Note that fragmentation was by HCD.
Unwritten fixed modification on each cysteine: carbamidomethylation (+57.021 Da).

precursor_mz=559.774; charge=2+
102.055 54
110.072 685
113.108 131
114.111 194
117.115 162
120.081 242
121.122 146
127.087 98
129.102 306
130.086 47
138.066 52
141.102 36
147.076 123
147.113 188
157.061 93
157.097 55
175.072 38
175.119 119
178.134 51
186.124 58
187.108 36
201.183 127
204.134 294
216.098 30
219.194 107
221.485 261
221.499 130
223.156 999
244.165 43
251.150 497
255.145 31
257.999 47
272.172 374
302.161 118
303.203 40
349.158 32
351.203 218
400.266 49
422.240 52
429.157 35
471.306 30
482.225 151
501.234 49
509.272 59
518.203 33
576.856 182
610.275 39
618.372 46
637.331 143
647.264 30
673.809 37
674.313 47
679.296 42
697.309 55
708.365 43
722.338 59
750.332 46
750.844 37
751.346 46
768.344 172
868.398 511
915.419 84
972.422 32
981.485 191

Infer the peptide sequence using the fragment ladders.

Neutral mass 1117.533 Da (precursor m/z 559.774, 2+).

y ladder, read from the C-terminal end, beginning with water plus a proton (19.018):
y1 147.113: +128.095 = K
y2 204.134: +57.021 = G
y3 351.203: +147.069 = F
y4 422.240: +71.037 = A
y5 509.272: +87.032 = S
y 637.331: +128.059 = a gap consistent with Q, or A + G
y 708.365: +71.034 = A
y 868.398: +160.033 = C(+57.02)
y 981.485: +113.087 = L/I
From the last y ion up to MH+: 137.06 = H

b series from the N-terminal end, starting value H+ (1.007):
b2 251.150: +250.143 = a gap consistent with H + L/I
b 610.275: +359.125 = an unresolved gap
b 697.309: +87.034 = S
b 768.344: +71.035 = A
b 915.419: +147.075 = F
From the last b ion to the whole peptide (MH+, less water): 185.11 = a gap consistent with G + K

That gives HLCA[128.059 Da]SAFGK; these steps do not settle the rest. I and L are not distinguished.

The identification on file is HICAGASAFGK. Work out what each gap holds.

Gap 128.059 -> GA (128.059)
Calculated mass 1117.534 Da; observed 1117.533 Da.

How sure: 0.99
Peaks accounted for: 110.07 -> H immonium | 120.08 -> F immonium | 129.10 -> y1-H2O | 130.09 -> y1-NH3 | 147.11 -> y1 | 186.12 -> y2-H2O | 187.11 -> y2-NH3 | 204.13 -> y2 | 216.10 -> internal GAS | 223.16 -> a2 | 251.15 -> b2 | 349.16 -> b7^2 | 351.20 -> y3 | 422.24 -> y4 | 509.27 -> y5 | 610.28 -> b6 | 637.33 -> y7 | 679.30 -> b7-H2O | 697.31 -> b7 | 708.37 -> y8 | 750.33 -> b8-H2O | 768.34 -> b8 | 868.40 -> y9 | 915.42 -> b9 | 981.49 -> y10